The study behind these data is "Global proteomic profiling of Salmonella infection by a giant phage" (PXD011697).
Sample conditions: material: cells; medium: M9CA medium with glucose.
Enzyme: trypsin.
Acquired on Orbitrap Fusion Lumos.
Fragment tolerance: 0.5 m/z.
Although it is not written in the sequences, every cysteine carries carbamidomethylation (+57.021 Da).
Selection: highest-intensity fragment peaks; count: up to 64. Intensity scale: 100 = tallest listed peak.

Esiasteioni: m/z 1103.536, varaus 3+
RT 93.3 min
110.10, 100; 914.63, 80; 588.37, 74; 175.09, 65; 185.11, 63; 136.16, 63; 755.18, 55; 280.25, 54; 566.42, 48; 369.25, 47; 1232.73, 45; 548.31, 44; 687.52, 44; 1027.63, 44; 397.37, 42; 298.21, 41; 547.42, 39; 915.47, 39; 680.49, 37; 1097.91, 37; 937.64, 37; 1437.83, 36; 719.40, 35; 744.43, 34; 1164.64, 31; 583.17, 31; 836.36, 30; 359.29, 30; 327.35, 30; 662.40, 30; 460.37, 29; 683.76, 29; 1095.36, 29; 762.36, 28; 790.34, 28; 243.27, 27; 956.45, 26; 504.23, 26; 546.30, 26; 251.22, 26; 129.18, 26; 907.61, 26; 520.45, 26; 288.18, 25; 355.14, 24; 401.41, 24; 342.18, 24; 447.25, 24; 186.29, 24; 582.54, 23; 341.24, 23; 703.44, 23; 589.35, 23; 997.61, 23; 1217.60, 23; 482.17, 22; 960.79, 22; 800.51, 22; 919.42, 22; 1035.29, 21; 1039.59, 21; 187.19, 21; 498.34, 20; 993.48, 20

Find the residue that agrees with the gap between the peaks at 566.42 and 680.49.
Gap 114.07: asparagine (N), residue mass 114.04.

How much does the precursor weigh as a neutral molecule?
3307.586 Da, where the mass equals 3 times (m/z − 1.00728).

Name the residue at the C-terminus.
Arginine, i.e. R.

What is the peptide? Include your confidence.
ELGEHNGAEGSLEADYQAASDHLNLVQTALR (99%)

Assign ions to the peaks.
y1 175.09 | y2 288.18 | y3 359.29 | y4 460.37 | y5 588.37 | y6 687.52 | y7 800.51 | y8 914.63 | y9 1027.63 | y10 1164.64 | y10^2 583.17 | y13 1437.83 | y18^2 993.48 | b2 243.27 | b5 566.42 | b6 680.49 | b7^2 369.25 | b9 937.64 | b5-H2O 548.31 | b8-H2O 790.34 | b9-H2O 919.42 | b6-H2O or b13^2 662.40 | b7-H2O or y13^2 719.40 | y14^2 or b15^2 755.18 | precursor-H2O^3 1097.91 | Imm-H 110.10 | Imm-Y 136.16 | y5 M+1 589.35 | y8 M+1 915.47

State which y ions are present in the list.
y1, y2, y3, y4, y5, y6, y7, y8, y9, y10, y13 and y18.

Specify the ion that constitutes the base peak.
That's Imm-H at m/z 110.10, in other words the immonium ion of histidine.

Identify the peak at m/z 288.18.
m/z 288.18 = y2; the last 2 residues (LR), charge 1+.

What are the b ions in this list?
b2, b5, b6, b7 and b9.